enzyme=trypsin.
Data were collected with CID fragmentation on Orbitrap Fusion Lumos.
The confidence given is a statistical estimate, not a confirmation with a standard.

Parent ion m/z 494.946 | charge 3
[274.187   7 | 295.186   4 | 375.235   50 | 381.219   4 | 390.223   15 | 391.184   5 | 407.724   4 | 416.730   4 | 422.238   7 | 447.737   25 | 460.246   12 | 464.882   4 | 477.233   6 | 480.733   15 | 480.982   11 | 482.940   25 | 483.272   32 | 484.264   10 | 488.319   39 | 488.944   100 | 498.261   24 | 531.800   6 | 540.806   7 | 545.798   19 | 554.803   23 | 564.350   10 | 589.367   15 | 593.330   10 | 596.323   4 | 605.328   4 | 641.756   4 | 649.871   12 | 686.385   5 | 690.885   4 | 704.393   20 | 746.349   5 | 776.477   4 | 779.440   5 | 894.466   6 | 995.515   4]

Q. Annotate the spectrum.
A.
y2+ 274.187
y5++ 295.186
y3+ 375.235
b7-H2O++ 381.219
b7++ 390.223
y7-H2O++ 407.724
y7++ 416.730
b8++ 447.737
y8++ 460.246
y4+ 488.319
parent-H2O+++ 488.944
b9++ 498.261
b10-H2O++ 545.798
b10++ 554.803
b5+ 564.350
y5+ 589.367
b11-H2O++ 596.323
b11++ 605.328
y6-H2O+ 686.385
y6+ 704.393
b7+ 779.440
b8+ 894.466
b9+ 995.515

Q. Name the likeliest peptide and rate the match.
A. VTHLLSQDTLTVR [0.99]

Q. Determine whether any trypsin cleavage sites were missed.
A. It has none.